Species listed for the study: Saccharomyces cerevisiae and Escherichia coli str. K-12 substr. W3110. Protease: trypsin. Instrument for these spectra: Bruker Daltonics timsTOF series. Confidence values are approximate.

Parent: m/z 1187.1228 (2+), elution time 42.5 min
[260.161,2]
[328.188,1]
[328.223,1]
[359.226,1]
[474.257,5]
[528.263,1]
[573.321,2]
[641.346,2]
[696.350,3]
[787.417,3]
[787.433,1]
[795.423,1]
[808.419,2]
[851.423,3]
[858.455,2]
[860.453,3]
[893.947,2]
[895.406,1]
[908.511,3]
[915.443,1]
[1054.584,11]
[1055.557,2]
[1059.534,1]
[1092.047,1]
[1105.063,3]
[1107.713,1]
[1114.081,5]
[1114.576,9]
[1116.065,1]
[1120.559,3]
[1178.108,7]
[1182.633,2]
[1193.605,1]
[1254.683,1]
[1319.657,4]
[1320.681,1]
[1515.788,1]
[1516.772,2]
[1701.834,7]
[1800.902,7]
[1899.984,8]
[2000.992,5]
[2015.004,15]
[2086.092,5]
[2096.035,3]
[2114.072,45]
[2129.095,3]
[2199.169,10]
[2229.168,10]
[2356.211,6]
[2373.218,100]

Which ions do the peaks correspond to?
y2 +IQ 260.16, y3 +V 359.23, y4 +D 474.26, y5 +V 573.32, y7 +DV 787.42, y8 +A 858.46, y10 +PV 1054.58, y11 +Q 1182.63, b3 +IIT 328.22, b7 808.42, b10 +PSQ 1120.56, b12 +AQ 1319.66, b14 +PV 1515.79, b16 +AD 1701.83, b16++ 851.42, b17 +V 1800.90, b18 +V 1899.98, b19 +D 2015.00, b20 +V 2114.07, b21++ +I 1114.08, parent-H2O++ 1178.11, parent 2373.22, internal DVI 328.19, b21++ iso1 1114.58

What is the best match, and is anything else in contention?
IITDVHEPSQAQPVADVVDVIQ 99%